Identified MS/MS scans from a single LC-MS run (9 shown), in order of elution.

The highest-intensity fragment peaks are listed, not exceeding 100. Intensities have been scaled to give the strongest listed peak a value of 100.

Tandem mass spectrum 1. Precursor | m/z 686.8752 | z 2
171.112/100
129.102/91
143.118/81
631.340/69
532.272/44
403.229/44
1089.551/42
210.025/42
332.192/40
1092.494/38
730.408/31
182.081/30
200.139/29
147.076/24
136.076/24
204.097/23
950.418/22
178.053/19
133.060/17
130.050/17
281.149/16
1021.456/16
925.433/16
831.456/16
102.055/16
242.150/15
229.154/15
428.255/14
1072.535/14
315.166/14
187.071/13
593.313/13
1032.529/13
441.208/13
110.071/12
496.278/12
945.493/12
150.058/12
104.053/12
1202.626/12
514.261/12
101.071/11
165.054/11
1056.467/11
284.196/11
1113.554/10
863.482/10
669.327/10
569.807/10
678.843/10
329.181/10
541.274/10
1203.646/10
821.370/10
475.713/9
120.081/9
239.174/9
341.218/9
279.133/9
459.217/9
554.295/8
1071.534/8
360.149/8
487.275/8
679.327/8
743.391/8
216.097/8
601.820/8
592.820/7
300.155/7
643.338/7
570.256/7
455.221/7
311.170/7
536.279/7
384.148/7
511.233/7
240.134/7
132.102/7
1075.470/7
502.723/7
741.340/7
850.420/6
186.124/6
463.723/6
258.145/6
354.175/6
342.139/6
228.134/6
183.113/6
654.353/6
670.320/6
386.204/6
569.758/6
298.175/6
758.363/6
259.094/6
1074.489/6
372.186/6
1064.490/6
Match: AVIGSNTVVEAKGQ (confidence 0.99)
Molecular formula: C58H101N17O21
Bonds covered: 12 of 13
Protein's organism: Homo sapiens
Labelled peaks:
- b_2, 171.11
- a_2, 143.12
- y_6, 631.34
- y_5, 532.27
- y_4, 403.23
- y_11, 1089.55
- y_3, 332.19
- y_7, 730.41
- AK internal, 200.14
- y_1, 147.08
- y_2, 204.10
- y_1-NH3, 130.05
- y_8, 831.46
- immonium E, 102.06
- y_3-NH3, 315.17
- y_2-NH3, 187.07
- y_12-NH3^2, 593.31
- y_10, 1032.53
- y_9, 945.49
- y_12, 1202.63
- y_5-H2O, 514.26
- immonium Q, 101.07
- b_3, 284.20
- EAK internal, 329.18
- b_4, 341.22
- y_11-H2O, 1071.53
- GSNT internal, 360.15
- NT internal, 216.10
- y_12^2, 601.82
- y_12-H2O^2, 592.82
- VEA internal, 300.16
- b_7, 643.34
- EAK-H2O internal, 311.17
- y_11-H2O^2, 536.28
- IGS-H2O internal, 240.13
- KG internal, 186.12
- IGS internal, 258.15
- y_4-NH3, 386.20
- IGSN internal, 372.19

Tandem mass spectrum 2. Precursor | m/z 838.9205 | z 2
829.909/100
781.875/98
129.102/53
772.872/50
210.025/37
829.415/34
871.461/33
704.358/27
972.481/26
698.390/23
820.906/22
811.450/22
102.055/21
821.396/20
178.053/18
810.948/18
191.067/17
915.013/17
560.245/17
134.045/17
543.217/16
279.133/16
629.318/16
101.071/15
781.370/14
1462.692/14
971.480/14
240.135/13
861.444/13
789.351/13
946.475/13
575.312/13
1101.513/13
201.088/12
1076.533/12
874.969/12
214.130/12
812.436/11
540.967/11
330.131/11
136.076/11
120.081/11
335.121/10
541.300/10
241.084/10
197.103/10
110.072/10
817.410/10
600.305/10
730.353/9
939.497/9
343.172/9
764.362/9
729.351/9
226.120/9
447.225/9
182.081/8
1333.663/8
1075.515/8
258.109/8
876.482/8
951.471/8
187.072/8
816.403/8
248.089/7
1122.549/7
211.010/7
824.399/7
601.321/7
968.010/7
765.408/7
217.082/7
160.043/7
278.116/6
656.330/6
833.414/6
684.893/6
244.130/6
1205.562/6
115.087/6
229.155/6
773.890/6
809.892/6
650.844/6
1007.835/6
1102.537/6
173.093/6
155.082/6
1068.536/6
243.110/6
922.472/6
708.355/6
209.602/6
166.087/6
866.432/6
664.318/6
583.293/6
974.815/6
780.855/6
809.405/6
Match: GREKEELEERASEL via the M+2 peak (confidence 0.90)
Molecular formula: C68H115N21O28
Bonds covered: 8 of 13
Protein's organism: Homo sapiens
Labelled peaks:
- p-NH3^2, 829.42
- y_6, 704.36
- b_8 iso1, 972.48
- immonium E, 102.06
- b_8, 971.48
- y_8, 946.48
- y_5, 575.31
- b_2, 214.13
- b_2-NH3, 197.10
- b_5, 600.31
- b_6 iso1, 730.35
- b_3, 343.17
- b_6, 729.35
- y_9, 1075.52
- y_7, 833.41
- b_5-NH3, 583.29
- y_13^2, 809.41

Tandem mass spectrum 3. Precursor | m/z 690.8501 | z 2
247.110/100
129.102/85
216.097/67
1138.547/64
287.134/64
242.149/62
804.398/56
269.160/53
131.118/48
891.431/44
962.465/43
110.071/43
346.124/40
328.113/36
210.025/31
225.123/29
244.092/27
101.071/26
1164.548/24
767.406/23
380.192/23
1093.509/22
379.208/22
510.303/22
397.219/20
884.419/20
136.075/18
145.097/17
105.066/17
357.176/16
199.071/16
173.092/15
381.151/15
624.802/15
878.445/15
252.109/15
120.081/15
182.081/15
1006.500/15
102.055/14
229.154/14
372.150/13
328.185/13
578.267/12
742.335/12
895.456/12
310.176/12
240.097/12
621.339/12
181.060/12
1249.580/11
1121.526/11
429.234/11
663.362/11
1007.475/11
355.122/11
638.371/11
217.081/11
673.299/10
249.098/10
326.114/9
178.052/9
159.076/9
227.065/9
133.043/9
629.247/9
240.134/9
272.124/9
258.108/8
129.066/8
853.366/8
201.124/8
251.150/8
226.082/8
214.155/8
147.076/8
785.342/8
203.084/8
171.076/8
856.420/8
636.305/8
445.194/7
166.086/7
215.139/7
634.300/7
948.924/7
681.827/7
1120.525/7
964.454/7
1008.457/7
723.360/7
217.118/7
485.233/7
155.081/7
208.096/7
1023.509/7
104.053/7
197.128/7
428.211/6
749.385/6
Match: IQDQQEQIQHL via the M+1 peak (confidence 0.99)
Molecular formula: C58H94N18O21
Bonds covered: 9 of 10
Protein's organism: Homo sapiens
Labelled peaks:
- y_9, 1138.55
- b_2, 242.15
- y_2, 269.16
- immonium H, 110.07
- b_2-NH3, 225.12
- immonium Q, 101.07
- y_6, 767.41
- y_3-NH3, 380.19
- y_3-H2O, 379.21
- y_4, 510.30
- y_3, 397.22
- b_3, 357.18
- b_10^2, 624.80
- y_7-NH3, 878.45
- y_8-NH3, 1006.50
- immonium E, 102.06
- QDQ internal, 372.15
- b_6, 742.34
- y_7, 895.46
- y_5-NH3, 621.34
- y_10-NH3, 1249.58
- y_9-NH3, 1121.53
- b_7-NH3, 853.37
- y_2-H2O, 251.15
- a_2, 214.16
- p-NH3^2, 681.83
- y_9-H2O, 1120.53
- b_4, 485.23
- y_6-H2O, 749.39

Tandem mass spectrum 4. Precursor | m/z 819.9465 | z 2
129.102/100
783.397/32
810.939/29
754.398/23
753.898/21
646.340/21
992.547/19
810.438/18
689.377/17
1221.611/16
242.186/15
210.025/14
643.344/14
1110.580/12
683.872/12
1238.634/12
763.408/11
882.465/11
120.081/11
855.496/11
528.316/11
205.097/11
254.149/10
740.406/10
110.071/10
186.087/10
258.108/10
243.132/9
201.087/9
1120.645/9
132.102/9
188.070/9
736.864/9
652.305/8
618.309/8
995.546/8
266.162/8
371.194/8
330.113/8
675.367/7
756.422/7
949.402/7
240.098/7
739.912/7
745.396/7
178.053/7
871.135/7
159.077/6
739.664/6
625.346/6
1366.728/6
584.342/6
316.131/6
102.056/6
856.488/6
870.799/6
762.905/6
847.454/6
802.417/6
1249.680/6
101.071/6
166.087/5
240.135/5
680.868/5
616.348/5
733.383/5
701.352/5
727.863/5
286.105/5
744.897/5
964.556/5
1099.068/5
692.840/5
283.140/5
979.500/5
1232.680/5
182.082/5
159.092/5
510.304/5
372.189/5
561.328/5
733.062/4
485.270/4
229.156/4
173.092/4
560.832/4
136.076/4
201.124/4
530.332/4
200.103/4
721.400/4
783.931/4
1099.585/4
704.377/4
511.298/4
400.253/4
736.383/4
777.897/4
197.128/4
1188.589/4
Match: ASLKQDLVHKEQEL via the M+1 peak (confidence 0.99)
Molecular formula: C71H120N20O24
Bonds covered: 13 of 13
Protein's organism: Homo sapiens
Labelled peaks:
- y_6, 783.40
- p-NH3^2, 810.94
- b_13^2 iso1, 754.40
- b_13^2, 753.90
- y_5, 646.34
- b_9, 992.55
- p-H2O^2, 810.44
- b_12^2, 689.38
- y_10-NH3, 1221.61
- LK internal, 242.19
- b_6, 643.34
- y_9, 1110.58
- y_11^2, 683.87
- y_10, 1238.63
- y_7, 882.47
- b_8, 855.50
- b_5, 528.32
- b_3-H2O, 254.15
- y_12^2, 740.41
- immonium H, 110.07
- EQ internal, 258.11
- y_2-H2O, 243.13
- b_10, 1120.65
- y_1, 132.10
- y_8, 995.55
- HK internal, 266.16
- y_3-H2O, 371.19
- b_7, 756.42
- EQ-H2O internal, 240.10
- b_13-NH3^2, 745.40
- b_2, 159.08
- b_11^2, 625.35
- y_11, 1366.73
- immonium E, 102.06
- b_11, 1249.68
- immonium Q, 101.07
- b_12-NH3^2, 680.87
- b_11-H2O^2, 616.35
- b_13-H2O^2, 744.90
- a_9, 964.56
- b_5-H2O, 510.30
- KQD internal, 372.19
- LKQD internal, 485.27
- b_10^2, 560.83
- SL internal, 201.12
- y_13^2, 783.93
- b_4, 400.25

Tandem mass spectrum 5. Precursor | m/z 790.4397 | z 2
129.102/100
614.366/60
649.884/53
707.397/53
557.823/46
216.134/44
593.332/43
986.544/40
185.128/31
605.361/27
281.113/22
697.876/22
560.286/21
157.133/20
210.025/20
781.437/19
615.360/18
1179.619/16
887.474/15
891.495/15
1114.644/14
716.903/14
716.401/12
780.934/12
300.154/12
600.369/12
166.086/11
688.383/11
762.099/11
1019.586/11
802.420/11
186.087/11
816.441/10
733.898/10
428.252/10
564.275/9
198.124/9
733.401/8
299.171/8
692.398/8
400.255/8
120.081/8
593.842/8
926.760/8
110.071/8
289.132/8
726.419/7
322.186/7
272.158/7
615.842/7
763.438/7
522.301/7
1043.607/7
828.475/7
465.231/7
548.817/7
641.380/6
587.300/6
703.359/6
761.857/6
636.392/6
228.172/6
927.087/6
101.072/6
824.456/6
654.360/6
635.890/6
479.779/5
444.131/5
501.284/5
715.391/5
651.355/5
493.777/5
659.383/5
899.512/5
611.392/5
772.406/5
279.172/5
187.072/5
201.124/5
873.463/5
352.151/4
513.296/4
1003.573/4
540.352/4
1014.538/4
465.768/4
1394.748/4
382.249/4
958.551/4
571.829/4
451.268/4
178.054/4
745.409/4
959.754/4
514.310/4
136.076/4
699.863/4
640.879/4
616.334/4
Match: LASKC[Carbamidomethyl]KGAAVKLADF via the M+1 peak (confidence 0.99)
Molecular formula: C70H119N19O20S
Bonds covered: 14 of 14
Labelled peaks:
- b_12^2, 614.37
- b_13^2, 649.88
- b_14^2, 707.40
- b_11^2, 557.82
- SK internal, 216.13
- y_5, 593.33
- b_10, 986.54
- b_2, 185.13
- b_12-H2O^2, 605.36
- y_2, 281.11
- y_13^2, 697.88
- b_5, 560.29
- a_2, 157.13
- p-H2O^2 iso1, 781.44
- y_11, 1179.62
- b_9, 887.47
- y_9, 891.50
- b_11, 1114.64
- p-H2O^2, 780.93
- LAD internal, 300.15
- y_1, 166.09
- b_6, 688.38
- y_10, 1019.59
- b_8, 816.44
- y_14^2 iso1, 733.90
- KLAD internal, 428.25
- SK-H2O internal, 198.12
- y_14^2, 733.40
- GAAV internal, 299.17
- y_6, 692.40
- b_4, 400.26
- immonium F, 120.08
- KC[Carbamidomethyl] internal, 289.13
- b_3, 272.16
- y_7, 763.44
- y_4, 465.23
- b_11-H2O^2, 548.82
- b_13-H2O^2 iso1, 641.38
- VK internal, 228.17
- y_12^2, 654.36
- b_10^2, 493.78
- AD internal, 187.07
- y_3, 352.15
- y_13, 1394.75
- b_4-H2O, 382.25
- a_10, 958.55
- b_7, 745.41
- b_13-H2O^2, 640.88

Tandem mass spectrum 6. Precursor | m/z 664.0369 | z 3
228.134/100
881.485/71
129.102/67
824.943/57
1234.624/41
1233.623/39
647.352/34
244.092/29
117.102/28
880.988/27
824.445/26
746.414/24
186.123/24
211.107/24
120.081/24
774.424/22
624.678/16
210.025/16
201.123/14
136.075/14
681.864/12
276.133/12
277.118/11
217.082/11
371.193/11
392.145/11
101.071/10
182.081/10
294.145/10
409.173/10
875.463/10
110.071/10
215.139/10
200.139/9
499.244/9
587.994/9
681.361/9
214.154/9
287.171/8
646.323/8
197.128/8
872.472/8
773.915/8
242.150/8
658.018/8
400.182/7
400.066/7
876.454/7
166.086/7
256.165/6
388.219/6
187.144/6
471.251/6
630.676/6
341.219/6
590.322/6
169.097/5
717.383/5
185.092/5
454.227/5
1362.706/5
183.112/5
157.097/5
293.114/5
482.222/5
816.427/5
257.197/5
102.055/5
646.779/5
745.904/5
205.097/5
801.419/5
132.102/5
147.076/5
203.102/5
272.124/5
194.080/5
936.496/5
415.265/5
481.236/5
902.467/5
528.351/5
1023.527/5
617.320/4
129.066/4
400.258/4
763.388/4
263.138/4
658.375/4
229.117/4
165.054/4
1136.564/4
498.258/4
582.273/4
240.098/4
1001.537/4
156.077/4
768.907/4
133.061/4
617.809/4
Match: VQITGKKPNFEVGSSRQL via the M+2 peak (confidence 0.99)
Molecular formula: C87H146N26O27
Bonds covered: 11 of 17
Protein's organism: Homo sapiens
Labelled peaks:
- b_2, 228.13
- y_16^2 iso1, 881.49
- y_15^2 iso1, 824.94
- y_11 iso1, 1234.62
- y_11, 1233.62
- y_6, 647.35
- y_16^2, 880.99
- y_15^2, 824.45
- y_7, 746.41
- b_2-NH3, 211.11
- immonium F, 120.08
- y_12^2 iso1, 681.86
- immonium Q, 101.07
- y_8, 875.46
- a_2, 200.14
- y_12^2, 681.36
- TGK internal, 287.17
- y_16-NH3^2, 872.47
- y_14^2, 773.92
- y_2-H2O, 242.15
- b_3, 341.22
- y_5, 590.32
- immonium E, 102.06
- y_1, 132.10
- y_17-NH3^2, 936.50
- TGKK internal, 415.27
- y_11^2, 617.32
- ITGK internal, 400.26
- y_10, 1136.56

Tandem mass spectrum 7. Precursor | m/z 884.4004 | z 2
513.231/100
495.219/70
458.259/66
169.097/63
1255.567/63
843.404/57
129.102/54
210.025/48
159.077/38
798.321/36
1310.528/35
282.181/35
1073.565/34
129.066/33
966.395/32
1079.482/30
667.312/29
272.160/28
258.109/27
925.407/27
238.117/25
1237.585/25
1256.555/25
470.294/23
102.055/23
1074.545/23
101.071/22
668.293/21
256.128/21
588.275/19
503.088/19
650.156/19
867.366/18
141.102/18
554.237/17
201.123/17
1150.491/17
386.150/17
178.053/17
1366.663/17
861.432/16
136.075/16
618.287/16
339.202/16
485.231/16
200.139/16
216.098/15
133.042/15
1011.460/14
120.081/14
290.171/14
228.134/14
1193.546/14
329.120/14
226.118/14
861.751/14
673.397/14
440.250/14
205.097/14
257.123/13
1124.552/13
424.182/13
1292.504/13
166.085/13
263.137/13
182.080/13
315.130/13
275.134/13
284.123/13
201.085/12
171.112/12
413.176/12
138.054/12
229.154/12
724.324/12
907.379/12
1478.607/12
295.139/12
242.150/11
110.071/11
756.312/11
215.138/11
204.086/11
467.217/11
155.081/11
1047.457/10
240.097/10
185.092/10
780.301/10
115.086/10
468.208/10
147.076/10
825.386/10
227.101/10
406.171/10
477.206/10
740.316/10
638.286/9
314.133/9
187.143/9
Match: GAEPSAPGGGGSPGAC[Carbamidomethyl]PALGT (confidence 0.99)
Molecular formula: C72H114N22O28S
Bonds covered: 10 of 20
Protein's organism: Homo sapiens
Labelled peaks:
- b_6, 513.23
- b_6-H2O, 495.22
- y_5, 458.26
- y_15, 1255.57
- y_9, 843.40
- y_2-H2O, 159.08
- b_16, 1310.53
- PAL internal, 282.18
- b_2, 129.07
- b_14, 1079.48
- b_8, 667.31
- y_3-H2O, 272.16
- b_3, 258.11
- b_12, 925.41
- PSA-H2O internal, 238.12
- y_15-H2O, 1237.59
- y_1-H2O, 102.06
- a_2, 101.07
- PSA internal, 256.13
- PGAC[Carbamidomethyl]PA internal, 554.24
- b_15, 1150.49
- PGAC[Carbamidomethyl] internal, 386.15
- y_6, 618.29
- PALG internal, 339.20
- immonium C(cam), 133.04
- y_3, 290.17
- APG internal, 226.12
- y_5-H2O, 440.25
- b_5-H2O, 424.18
- PGGGGS internal, 413.18
- b_9, 724.32
- b_12-H2O, 907.38
- b_18, 1478.61
- ALG internal, 242.15
- b_3-H2O, 240.10
- y_9-H2O, 825.39
- EPS internal, 314.13

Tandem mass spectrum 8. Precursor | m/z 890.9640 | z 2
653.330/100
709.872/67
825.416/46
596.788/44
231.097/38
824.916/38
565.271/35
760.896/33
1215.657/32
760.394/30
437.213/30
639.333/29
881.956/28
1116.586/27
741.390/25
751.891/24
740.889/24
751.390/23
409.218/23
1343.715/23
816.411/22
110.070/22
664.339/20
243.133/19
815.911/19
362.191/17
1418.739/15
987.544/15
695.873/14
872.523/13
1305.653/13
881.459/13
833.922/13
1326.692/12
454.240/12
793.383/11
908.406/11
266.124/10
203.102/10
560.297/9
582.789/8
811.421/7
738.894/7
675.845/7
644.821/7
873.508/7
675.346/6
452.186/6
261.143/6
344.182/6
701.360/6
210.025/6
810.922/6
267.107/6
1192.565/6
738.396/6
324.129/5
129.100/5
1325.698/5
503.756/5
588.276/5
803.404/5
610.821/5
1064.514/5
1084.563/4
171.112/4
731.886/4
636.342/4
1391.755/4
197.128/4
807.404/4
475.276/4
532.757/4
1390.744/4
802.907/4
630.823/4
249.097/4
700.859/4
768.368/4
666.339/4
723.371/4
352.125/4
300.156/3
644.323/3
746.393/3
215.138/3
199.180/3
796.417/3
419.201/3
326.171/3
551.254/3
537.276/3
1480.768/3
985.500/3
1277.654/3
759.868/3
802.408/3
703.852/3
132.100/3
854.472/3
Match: IGEHQVEDRQLITEL via the M+1 peak (confidence 0.99)
Molecular formula: C76H126N22O27
Bonds covered: 14 of 14
Protein's organism: Homo sapiens
Labelled peaks:
- b_11^2, 653.33
- b_12^2, 709.87
- y_14-NH3^2, 825.42
- b_10^2, 596.79
- TE internal, 231.10
- b_14^2, 824.92
- b_5, 565.27
- b_13^2 iso1, 760.90
- y_10, 1215.66
- b_13^2, 760.39
- b_4, 437.21
- p-NH3^2, 881.96
- y_9, 1116.59
- y_12^2 iso1, 741.39
- b_13-H2O^2 iso1, 751.89
- y_12^2, 740.89
- b_13-H2O^2, 751.39
- a_4, 409.22
- y_11, 1343.72
- b_14-NH3^2, 816.41
- immonium H, 110.07
- b_6, 664.34
- y_2-H2O, 243.13
- b_14-H2O^2, 815.91
- y_3, 362.19
- b_12, 1418.74
- y_8, 987.54
- y_7, 872.52
- b_11, 1305.65
- p-H2O^2, 881.46
- y_14^2, 833.92
- y_11-NH3, 1326.69
- b_7, 793.38
- b_8, 908.41
- HQ internal, 266.12
- TE-CO internal, 203.10
- b_11-NH3^2, 644.82
- GEHQ internal, 452.19
- y_2, 261.14
- y_3-H2O, 344.18
- b_12-NH3^2, 701.36
- EH internal, 267.11
- b_10, 1192.57
- GEH internal, 324.13
- y_11-H2O, 1325.70
- b_10-NH3^2, 588.28
- b_9, 1064.51
- b_2, 171.11
- y_12-H2O^2, 731.89
- a_6, 636.34
- a_12 iso1, 1391.76
- IT-H2O internal, 197.13
- y_4, 475.28
- b_9^2, 532.76
- a_12, 1390.74
- EH-H2O internal, 249.10
- b_12-H2O^2, 700.86
- b_3, 300.16
- b_11-H2O^2, 644.32
- IT internal, 215.14
- b_4-H2O, 419.20
- a_5, 537.28
- y_12, 1480.77
- a_11, 1277.65
- y_1, 132.10

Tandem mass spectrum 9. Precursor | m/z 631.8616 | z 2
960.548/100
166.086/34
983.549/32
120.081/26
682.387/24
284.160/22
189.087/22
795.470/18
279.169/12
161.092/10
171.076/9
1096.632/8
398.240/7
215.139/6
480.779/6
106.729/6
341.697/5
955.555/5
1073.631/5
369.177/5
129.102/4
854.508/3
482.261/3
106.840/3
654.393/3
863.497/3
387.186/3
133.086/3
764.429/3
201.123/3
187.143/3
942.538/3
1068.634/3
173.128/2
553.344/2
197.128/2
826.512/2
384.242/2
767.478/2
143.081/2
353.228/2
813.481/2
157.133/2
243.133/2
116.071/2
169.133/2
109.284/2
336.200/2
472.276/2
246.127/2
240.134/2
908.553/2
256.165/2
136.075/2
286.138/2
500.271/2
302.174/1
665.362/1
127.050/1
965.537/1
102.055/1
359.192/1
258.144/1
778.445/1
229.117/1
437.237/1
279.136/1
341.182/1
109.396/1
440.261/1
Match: TSIPVRSLELF via the M+1 peak (confidence 0.98)
Molecular formula: C58H96N14O17
Bonds covered: 8 of 10
Protein's organism: Homo sapiens
Labelled peaks:
- y_8, 960.55
- y_1, 166.09
- b_9, 983.55
- immonium F, 120.08
- PVRSLE internal, 682.39
- b_3-H2O, 284.16
- b_2, 189.09
- y_2, 279.17
- a_2, 161.09
- b_2-H2O, 171.08
- b_10, 1096.63
- LE-CO internal, 215.14
- y_8^2, 480.78
- a_9, 955.56
- y_9, 1073.63
- b_8, 854.51
- b_6, 654.39
- y_7, 863.50
- y_6, 764.43
- SI internal, 201.12
- y_8-H2O, 942.54
- a_10, 1068.63
- SI-CO internal, 173.13
- PVRSL internal, 553.34
- PV internal, 197.13
- a_8, 826.51
- PVR internal, 353.23
- LE internal, 243.13
- PV-CO internal, 169.13
- b_3, 302.17
- b_9-H2O, 965.54
- immonium E, 102.06
- PVRS internal, 440.26

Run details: The sample comes from Homo sapiens. Recorded for this sample: material: prefrontal cortex, sarkosyl-insoluble filament extract; clinical group: FTLD-TDP type C; extract: sarkosyl-insoluble, chymotrypsin digest; fraction: 1. Digested with chymotrypsin. Fragment spectra were generated by HCD and measured on Q Exactive Plus.